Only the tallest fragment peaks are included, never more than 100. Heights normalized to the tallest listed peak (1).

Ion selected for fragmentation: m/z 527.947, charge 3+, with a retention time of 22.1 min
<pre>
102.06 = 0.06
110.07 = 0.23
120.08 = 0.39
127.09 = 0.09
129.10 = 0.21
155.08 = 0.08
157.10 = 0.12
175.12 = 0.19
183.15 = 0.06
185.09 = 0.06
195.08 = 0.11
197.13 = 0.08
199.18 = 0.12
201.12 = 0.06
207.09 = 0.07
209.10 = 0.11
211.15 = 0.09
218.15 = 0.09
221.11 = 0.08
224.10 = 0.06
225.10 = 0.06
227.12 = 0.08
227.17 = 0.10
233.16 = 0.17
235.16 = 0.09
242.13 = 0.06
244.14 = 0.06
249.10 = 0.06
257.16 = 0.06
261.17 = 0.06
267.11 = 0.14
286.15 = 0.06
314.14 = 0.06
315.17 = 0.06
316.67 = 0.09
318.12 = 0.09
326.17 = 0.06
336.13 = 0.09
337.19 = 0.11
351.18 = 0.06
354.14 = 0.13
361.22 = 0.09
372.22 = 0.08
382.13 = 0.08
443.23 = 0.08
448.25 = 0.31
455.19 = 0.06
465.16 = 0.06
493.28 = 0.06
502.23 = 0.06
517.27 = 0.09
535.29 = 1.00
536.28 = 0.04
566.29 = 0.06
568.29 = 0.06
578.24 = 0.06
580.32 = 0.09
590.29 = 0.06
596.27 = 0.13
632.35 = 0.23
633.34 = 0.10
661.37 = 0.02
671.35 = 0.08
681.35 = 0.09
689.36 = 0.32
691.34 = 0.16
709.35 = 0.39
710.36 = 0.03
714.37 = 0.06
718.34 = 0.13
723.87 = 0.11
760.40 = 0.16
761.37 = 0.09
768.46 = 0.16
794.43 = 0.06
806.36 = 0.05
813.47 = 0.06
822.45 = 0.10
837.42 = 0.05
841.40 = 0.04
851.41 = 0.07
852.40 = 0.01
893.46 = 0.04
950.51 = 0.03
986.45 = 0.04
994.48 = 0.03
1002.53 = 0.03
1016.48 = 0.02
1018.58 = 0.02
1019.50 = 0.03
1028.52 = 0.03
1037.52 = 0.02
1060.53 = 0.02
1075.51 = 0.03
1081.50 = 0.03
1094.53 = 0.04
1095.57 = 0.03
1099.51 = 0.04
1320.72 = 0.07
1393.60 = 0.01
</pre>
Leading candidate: LLEHSELAGPSSSVR (0.99)
Modified residues: none
Elemental formula: C67H112N20O24
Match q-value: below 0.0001
Protein: CRACD like (CRACDL, A0A5F9DUL1)
Fragment ions:
175.12 y1 +R
361.22 y3 +SV
448.25 y4 +S
535.29 y5 +S
632.35 y6 +P
316.67 y6++
689.36 y7 +G
760.40 y8 +A
1002.53 y10 +EL
227.17 b2 +LL
493.28 b4 +EH
580.32 b5 +S
709.35 b6 +E
822.45 b7 +L
893.46 b8 +A
950.51 b9 +G
257.16 y2-NH3
517.27 y5-H2O
671.35 y7-H2O
536.28 y11-H2O++
691.34 b6-H2O
199.18 a2
681.35 a6
157.10 int PS-CO
185.09 int PS
225.10 int HS
249.10 int EH-H2O
267.11 int EH
336.13 int EHS-H2O
354.14 int EHS
102.06 imm E
110.07 imm H

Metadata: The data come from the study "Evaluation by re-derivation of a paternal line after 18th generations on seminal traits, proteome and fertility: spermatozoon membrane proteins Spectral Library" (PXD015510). Derived from Oryctolagus cuniculus cuniculus. Pooled sperm membrane protein extracts resolved by 1D SDS-PAGE, 5 gel slices in-gel trypsin digested; nanoLC C18 30-min gradient on TripleTOF 5600, data-dependent acquisition for SWATH spectral library. Recorded for this sample: strain: paternal line R; material: spermatozoa. Proteins were subjected to digestion with trypsin. Acquisition instrument: TripleTOF 5600.